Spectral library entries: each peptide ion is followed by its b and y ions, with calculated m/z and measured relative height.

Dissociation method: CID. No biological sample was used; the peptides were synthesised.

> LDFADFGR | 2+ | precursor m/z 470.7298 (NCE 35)
175.119 2 y1+
229.118 43 b2+
232.140 5 y2+
356.674 35 y6++
376.187 18 b3+
379.209 21 y3+
414.188 1 y7++
447.224 14 b4+
494.236 55 y4+
562.251 9 b5+
565.273 42 y5+
709.319 2 b6+
712.341 100 y6+
766.341 1 b7+
827.368 10 y7+

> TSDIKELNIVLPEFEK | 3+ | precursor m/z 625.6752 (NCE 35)
304.114 3 b3+
325.163 9 y5++
381.705 12 y6++
417.198 8 b4+
431.239 7 y7++
451.235 6 b8++
487.781 3 y8++
507.777 34 b9++
544.803 2 y9++
545.293 3 b5+
552.266 1 y4+
557.311 86 b10++
601.345 1 y10++
613.853 64 b11++
649.319 100 y5+
674.336 2 b6+
729.914 3 y12++
762.403 75 y6+
786.456 5 y13++
787.420 4 b7+
843.969 25 y14++
861.472 51 y7+
864.956 1 b15++
887.485 2 y15++
901.463 21 b8+
974.556 3 y8+
1014.547 20 b9+
1113.615 11 b10+
1226.699 3 b11+

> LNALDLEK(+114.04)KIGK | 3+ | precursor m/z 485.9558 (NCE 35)
204.134 2 y2+
228.134 15 b2+
299.171 5 b3+
317.218 1 y3+
344.229 4 y5++
408.751 1 y6++
465.293 20 y7++
522.806 28 y8++
527.282 2 b5+
579.348 21 y9++
614.867 100 y10++
626.867 1 b10++
655.377 4 b11++
671.888 43 y11++

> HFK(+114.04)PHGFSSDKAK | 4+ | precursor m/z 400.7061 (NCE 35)
147.113 3 y1+
173.626 4 y3++
218.150 6 y2+
231.140 2 y4++
254.466 2 b5+++
274.656 2 y5++
285.135 6 b2+
312.666 5 b4++
318.172 2 y6++
322.496 2 b7+++
346.245 7 y3+
351.507 3 b8+++
358.517 2 y10+++
380.518 2 b9+++
381.196 33 b5++
391.706 100 y7++
409.706 3 b6++
418.860 1 b10+++
420.217 6 y8++
439.230 4 y11+++
461.272 14 y4+
483.241 8 b7++
485.237 14 b12+++
488.746 29 y9++
527.273 11 b3+
537.272 6 y10++
548.304 5 y5+
570.273 2 b9++
624.325 1 b4+
627.786 10 b10++
635.336 4 y6+

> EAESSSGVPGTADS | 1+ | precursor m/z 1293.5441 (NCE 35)
547.236 100 y6+
646.304 2 y7+
703.326 2 y8+
747.316 14 b8+
790.358 1 y9+
877.390 1 y10+
964.422 3 y11+
1002.437 6 b11+
1073.475 11 b12+
1093.464 2 y12+
1188.501 8 b13+

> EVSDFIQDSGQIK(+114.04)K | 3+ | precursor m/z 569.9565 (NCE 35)
229.118 2 b2+
251.671 1 y3++
344.211 7 y5++
387.727 10 y6++
389.251 8 y2+
445.241 26 y7++
502.335 5 y3+
509.270 88 y8++
630.393 4 y4+
639.346 85 y10++
687.415 9 y5+
691.330 1 b6+
696.859 45 y11++
740.376 100 y12++
774.447 5 y6+
781.378 2 b13++
889.474 21 y7+

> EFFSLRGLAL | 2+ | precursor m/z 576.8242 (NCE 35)
203.139 35 y2+
277.118 10 b2+
316.223 2 y3+
365.235 1 y7++
373.245 17 y4+
424.187 4 b3+
438.769 17 y8++
475.758 17 b8++
511.219 100 b4+
529.346 33 y5+
624.303 3 b5+
642.430 16 y6+
729.462 35 y7+
780.404 14 b6+
837.425 2 b7+
876.530 34 y8+
950.509 57 b8+
1021.547 13 b9+

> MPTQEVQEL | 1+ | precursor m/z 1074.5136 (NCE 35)
330.148 3 b3+
389.203 4 y3+
458.207 7 b4+
488.271 5 y4+
587.249 26 b5+
617.314 10 y5+
686.318 60 b6+
745.373 10 y6+
814.376 53 b7+
846.420 2 y7+
943.473 100 y8+